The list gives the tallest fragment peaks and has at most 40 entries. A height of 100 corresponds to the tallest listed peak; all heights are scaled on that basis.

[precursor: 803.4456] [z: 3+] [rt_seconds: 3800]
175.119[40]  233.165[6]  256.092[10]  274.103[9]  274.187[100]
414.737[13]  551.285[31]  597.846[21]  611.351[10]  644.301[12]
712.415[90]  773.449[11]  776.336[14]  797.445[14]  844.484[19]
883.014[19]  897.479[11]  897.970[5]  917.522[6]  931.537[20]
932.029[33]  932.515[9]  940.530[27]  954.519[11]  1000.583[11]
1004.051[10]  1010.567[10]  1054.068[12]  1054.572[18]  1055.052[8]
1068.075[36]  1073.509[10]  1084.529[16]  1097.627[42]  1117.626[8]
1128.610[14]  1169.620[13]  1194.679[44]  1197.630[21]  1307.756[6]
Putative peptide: ASDVRDTSLRLPPGVAGTIVEVR, probability 99%
Modifications: none
Elemental formula: C103H178N32O34
Calculated monoisotopic mass: 2407.3183 Da
Mass error: -1.4 ppm
Intensity explained: 79%
Cleavages seen: 12 of 22
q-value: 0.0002
From protein: DNA-directed RNA polymerase subunit beta (rpoB, N0BCF3)
Matched peaks:
- y_1+, 175.119
- b_3-H2O+, 256.092
- b_3+, 274.103
- y_2+, 274.187
- b_10++, 551.285
- y_12++, 597.846
- b_6+, 644.301
- y_20+++, 712.415
- y_7+, 773.449
- prec-H2O+++, 797.445
- y_8+, 844.484
- y_17++, 883.014
- b_18++, 897.479
- y_18-H2O++, 931.537
- y_18-NH3++, 932.029
- y_18++, 940.530
- y_10+, 1000.583
- b_21++, 1068.075
- b_10-NH3+, 1084.529
- y_11+, 1097.627
- b_22++, 1117.626
- y_12+, 1194.679
- b_11-NH3+, 1197.630
- y_13+, 1307.756

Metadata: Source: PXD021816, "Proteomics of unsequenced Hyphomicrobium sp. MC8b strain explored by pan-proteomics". Taxonomy: Hyphomicrobium sp. MC8b. Experimental condition: strain: MC8b; material: cells; medium: mineral minimal medium; time: exponential phase; genome: PRJEB40967. Proteins were digested with trypsin. The data come from Q Exactive HF.